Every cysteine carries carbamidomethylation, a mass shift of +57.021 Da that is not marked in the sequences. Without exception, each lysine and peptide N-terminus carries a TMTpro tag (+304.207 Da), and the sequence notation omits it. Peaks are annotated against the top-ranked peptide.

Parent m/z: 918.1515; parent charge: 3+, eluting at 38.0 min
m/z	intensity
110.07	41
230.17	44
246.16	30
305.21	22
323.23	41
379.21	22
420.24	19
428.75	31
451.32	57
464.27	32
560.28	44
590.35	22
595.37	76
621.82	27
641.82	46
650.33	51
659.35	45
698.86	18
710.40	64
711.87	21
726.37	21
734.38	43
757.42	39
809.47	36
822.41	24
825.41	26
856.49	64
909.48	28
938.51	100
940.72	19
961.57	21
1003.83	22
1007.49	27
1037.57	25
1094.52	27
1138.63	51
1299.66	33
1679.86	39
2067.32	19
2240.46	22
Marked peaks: 110.07 (H immonium); 305.21 (whole tag); 379.21 (b4++); 420.24 (b1); 428.75 (b5++); 451.32 (y1); 464.27 (b6++); 595.37 (y3); 621.82 (b9++); 641.82 (b10-NH3++); 650.33 (b10++); 698.86 (b11++); 710.40 (y4); 734.38 (b12++); 757.42 (b4); 809.47 (y5); 856.49 (b5); 938.51 (y6); 1037.57 (y7); 1138.63 (y8); 1299.66 (b10)
First choice: DHTVVASNNGPAFTVEVDGSK - near certain
Monoisotopic mass: 2751.4325 Da | Precursor mass error: +0.1 ppm | Explained intensity: 62% | Cleavages seen: 15 of 20 | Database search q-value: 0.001 | Taxon: Mus musculus | Specificity: one end was not made by the enzyme | Order not fixed by the main ion series: H2-V4, S7-N9, G19-S20

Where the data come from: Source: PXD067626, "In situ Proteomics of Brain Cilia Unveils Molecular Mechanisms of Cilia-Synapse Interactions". The biological source of the sample is Mus musculus. Proximity biotinylation with an Arl13b-TurboID knock-in mouse was used to map the proteome of primary cilia in brain and compare it with kidney cilia. Streptavidin-enriched biotinylated proteins from TurboID and control tissues were quantified by multiplexed TMTpro proteomics after high-pH fractionation. Conditions of this sample: extract: streptavidin-enriched biotinylated proteins; fraction: fraction 5. Proteins were subjected to digestion with trypsin. These are HCD spectra.